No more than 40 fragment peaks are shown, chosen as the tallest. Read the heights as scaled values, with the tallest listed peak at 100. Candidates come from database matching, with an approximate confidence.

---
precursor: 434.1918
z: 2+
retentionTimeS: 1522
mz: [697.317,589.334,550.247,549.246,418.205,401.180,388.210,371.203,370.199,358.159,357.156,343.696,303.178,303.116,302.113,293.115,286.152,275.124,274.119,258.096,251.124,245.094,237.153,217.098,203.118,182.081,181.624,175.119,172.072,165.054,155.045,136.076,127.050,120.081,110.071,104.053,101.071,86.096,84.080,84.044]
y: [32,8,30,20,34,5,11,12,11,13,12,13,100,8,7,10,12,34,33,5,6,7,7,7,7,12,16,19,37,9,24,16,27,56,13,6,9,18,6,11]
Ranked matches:
  GNFMDQR | 0.99
Precursor mass error: -1.7 ppm
Cleavages seen: 5 of 6
Neutral mass: 866.369 Da
Cleavage: one end was not made by the enzyme
Fragment assignments: 84.044 = Imm-Q-NH3, 101.071 = Imm-Q, 104.053 = Imm-M, 120.081 = Imm-F, 155.045 = b2-NH3+, 172.072 = b2+, 175.119 = y1+, 275.124 = y4++, 286.152 = y2-NH3+, 302.113 = b3-NH3+, 303.178 = y2+, 401.180 = y3-NH3+, 418.205 = y3+, 549.246 = y4+

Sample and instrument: Species of origin: Arabidopsis thaliana. Protease for the digest: trypsin. The instrument in this experiment was Orbitrap Fusion; ions were fragmented by HCD.